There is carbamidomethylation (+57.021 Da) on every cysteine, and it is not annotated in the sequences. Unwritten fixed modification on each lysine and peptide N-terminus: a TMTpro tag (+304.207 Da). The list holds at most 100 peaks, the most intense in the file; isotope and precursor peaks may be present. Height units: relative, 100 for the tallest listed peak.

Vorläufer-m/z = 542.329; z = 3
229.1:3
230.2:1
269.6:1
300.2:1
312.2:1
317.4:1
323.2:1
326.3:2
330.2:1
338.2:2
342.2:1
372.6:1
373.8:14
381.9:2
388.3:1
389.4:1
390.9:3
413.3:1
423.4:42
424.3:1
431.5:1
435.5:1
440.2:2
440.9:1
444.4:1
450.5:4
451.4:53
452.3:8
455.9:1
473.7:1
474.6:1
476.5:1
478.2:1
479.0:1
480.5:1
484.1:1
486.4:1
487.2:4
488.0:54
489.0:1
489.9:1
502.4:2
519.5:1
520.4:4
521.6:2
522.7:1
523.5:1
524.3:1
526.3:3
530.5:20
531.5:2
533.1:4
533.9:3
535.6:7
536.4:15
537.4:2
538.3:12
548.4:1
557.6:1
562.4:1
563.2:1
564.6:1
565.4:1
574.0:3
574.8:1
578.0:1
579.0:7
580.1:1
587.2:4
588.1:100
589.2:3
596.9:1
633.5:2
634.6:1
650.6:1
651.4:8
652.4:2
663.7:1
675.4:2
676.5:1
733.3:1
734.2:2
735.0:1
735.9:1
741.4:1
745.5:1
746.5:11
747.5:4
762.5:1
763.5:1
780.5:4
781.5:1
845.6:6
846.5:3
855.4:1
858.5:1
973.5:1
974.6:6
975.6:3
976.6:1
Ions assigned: 451.4: y1+ +K; 538.3: y2+ +S; 651.4: y3+ +L; 780.5: y4+ +E; 390.9: y4++; 675.4: b3+ +EQL; 746.5: b4+ +A; 373.8: b4++; 845.6: b5+ +V; 423.4: b5++; 974.6: b6+ +E; 488.0: b6++; 588.1: b8++ +LS; 520.4: y2-H2O+; 381.9: y4-H2O++; 579.0: b8-H2O++; 536.4: p-H2O+++; 452.3: y1+ iso1; 652.4: y3+ iso1; 676.5: b3+ iso1; 747.5: b4+ iso1; 781.5: y4+ iso1; 846.5: b5+ iso1; 975.6: b6+ iso1
Possible peptides:
1. EQLAVELSK, near certain
Modifications: only the fixed ones; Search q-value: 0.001; Residues whose order the peaks leave open: E1-L3

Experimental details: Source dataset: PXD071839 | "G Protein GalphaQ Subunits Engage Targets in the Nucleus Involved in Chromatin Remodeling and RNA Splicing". Sample species: Homo sapiens. Recorded for this sample: strain: HEK293A; material: cells; extract: streptavidin pulldown of biotinylated proteins; multiplexed conditions: Galphaq(Q209L)-TurboID, Galphaq(wild type)-TurboID, TurboID-CaaX control. Peptides were generated by digestion with trypsin. These are CID spectra acquired on Orbitrap Fusion. Expect fragment mass errors of up to 0.5 m/z.